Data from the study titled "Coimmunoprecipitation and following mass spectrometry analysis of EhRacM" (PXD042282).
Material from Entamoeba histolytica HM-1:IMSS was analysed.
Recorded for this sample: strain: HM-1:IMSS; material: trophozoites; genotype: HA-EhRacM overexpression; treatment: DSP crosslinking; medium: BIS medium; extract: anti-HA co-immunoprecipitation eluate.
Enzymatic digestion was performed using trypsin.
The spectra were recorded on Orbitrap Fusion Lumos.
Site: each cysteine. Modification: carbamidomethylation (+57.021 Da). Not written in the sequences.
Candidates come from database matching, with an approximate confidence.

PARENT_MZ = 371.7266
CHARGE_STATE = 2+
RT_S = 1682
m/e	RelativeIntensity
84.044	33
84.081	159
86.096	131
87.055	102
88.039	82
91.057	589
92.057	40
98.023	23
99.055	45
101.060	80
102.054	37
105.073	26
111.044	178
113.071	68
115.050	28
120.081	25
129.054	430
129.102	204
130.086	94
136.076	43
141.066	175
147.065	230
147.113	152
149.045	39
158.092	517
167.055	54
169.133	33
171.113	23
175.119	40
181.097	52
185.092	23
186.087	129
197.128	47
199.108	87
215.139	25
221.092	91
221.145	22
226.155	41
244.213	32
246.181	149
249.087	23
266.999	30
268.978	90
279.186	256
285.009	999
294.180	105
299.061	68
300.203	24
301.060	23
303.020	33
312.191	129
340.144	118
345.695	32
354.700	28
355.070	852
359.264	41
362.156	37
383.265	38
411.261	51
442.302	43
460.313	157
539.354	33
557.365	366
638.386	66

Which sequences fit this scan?
NAPTIVK (confidence 99%)

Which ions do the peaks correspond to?
- 147.11: y1+
- 246.18: y2+
- 359.26: y3+
- 460.31: y4+
- 557.37: y5+
- 279.19: y5++
- 186.09: b2+
- 129.10: y1-H2O+
- 130.09: y1-NH3+
- 442.30: y4-H2O+
- 539.35: y5-H2O+
- 87.06: a1+
- 158.09: a2+
- 294.18: internal PTI-H2O
- 312.19: internal PTI
- 411.26: internal PTIV
- 84.08: imm(K-NH3)
- 86.10: imm(L/I)